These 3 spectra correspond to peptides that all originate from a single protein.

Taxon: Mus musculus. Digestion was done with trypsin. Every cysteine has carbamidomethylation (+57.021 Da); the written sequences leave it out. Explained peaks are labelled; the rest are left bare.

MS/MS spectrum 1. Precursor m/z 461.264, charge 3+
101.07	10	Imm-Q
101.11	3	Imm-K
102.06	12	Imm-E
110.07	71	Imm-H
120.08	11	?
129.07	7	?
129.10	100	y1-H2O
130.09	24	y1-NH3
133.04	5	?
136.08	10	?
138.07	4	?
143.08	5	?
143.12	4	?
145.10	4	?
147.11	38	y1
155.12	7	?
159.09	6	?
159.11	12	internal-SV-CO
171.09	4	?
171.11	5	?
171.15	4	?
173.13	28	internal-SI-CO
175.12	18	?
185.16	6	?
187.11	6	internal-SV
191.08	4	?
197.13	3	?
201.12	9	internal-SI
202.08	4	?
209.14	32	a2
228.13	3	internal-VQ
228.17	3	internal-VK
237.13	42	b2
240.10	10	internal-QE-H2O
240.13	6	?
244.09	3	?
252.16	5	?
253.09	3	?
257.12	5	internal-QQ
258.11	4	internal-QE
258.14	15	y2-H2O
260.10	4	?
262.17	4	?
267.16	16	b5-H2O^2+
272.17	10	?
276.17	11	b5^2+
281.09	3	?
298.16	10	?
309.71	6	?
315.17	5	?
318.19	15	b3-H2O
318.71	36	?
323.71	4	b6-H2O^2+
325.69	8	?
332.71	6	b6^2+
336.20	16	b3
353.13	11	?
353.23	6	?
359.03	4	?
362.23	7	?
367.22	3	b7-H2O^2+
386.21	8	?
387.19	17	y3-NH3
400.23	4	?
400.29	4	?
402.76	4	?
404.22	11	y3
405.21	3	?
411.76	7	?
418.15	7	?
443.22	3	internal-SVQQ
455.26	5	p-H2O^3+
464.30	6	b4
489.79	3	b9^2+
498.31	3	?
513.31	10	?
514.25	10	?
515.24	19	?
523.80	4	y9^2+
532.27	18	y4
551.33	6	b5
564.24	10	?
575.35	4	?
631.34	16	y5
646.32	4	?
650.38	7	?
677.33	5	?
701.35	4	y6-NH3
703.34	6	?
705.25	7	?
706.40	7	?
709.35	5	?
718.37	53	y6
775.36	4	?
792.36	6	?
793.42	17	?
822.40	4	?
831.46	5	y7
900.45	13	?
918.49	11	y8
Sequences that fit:
1. HVVKSISVQQEK (confidence 99%)

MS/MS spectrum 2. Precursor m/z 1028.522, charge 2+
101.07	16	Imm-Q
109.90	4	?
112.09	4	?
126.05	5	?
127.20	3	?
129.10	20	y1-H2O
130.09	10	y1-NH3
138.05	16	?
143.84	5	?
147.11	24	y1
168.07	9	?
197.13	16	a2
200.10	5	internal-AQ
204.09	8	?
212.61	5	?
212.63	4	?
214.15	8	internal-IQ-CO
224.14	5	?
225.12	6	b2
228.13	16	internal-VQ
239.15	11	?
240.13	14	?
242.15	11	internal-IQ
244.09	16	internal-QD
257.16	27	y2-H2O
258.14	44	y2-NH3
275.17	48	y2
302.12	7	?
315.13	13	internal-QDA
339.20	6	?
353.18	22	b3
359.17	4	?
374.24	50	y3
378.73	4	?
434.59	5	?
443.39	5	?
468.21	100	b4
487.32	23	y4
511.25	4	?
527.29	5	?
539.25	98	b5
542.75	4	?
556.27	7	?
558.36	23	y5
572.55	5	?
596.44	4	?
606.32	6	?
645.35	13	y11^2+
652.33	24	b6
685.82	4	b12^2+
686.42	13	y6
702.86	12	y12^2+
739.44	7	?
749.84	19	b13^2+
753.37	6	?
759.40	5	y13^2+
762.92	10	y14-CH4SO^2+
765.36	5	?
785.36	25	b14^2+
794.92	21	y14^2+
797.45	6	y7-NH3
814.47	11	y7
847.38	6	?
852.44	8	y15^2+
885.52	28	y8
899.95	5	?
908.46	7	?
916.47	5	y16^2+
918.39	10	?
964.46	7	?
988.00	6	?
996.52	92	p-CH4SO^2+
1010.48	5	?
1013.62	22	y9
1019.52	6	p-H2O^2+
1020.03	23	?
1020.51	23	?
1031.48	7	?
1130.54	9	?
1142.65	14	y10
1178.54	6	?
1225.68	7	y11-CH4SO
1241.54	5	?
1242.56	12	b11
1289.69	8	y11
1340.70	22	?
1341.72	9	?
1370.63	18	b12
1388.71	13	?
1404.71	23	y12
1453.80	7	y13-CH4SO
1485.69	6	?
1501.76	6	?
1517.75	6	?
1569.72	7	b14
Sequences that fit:
1. [Gln->pyro-Glu]-QIQDAIDM[Oxidation]EKAQQALVQK (confidence 99%)

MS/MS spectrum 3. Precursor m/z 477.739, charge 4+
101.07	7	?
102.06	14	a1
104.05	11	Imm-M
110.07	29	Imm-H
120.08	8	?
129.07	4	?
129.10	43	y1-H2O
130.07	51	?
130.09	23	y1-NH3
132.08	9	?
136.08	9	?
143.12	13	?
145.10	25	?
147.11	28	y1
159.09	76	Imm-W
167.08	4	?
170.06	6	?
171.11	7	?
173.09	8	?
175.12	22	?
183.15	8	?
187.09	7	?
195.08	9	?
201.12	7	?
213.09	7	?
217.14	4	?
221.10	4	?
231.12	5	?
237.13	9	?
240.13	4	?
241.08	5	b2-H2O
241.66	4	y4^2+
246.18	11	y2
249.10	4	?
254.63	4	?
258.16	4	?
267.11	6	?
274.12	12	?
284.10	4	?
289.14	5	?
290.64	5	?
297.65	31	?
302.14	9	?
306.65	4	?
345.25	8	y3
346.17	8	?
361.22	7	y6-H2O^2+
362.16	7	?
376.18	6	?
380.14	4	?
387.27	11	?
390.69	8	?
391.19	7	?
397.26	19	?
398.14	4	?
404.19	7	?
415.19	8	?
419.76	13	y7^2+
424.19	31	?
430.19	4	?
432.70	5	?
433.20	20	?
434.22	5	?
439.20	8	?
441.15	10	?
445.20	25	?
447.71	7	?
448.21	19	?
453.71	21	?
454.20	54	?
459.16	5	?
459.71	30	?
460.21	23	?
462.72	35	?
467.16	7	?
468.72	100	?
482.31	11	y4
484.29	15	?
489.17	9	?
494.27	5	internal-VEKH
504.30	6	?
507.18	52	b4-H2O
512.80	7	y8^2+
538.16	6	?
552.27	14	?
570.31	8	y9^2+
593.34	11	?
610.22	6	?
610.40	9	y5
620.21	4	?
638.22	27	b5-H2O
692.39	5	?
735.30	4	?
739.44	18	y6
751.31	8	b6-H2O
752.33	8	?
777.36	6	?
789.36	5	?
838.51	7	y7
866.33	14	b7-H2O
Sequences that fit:
1. EEEHMIDWVEKHVVK (confidence 99%)

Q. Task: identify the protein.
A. ATP synthase peripheral stalk subunit b, mitochondrial (Atp5pb, Q9CQQ7).

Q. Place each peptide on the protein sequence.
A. QIQDAIDMEKAQQALVQK (145-162), EEEHMIDWVEKHVVK (211-225), HVVKSISVQQEK (222-233).

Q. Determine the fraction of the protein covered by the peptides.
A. That is 41 of 256 residues, so 16%.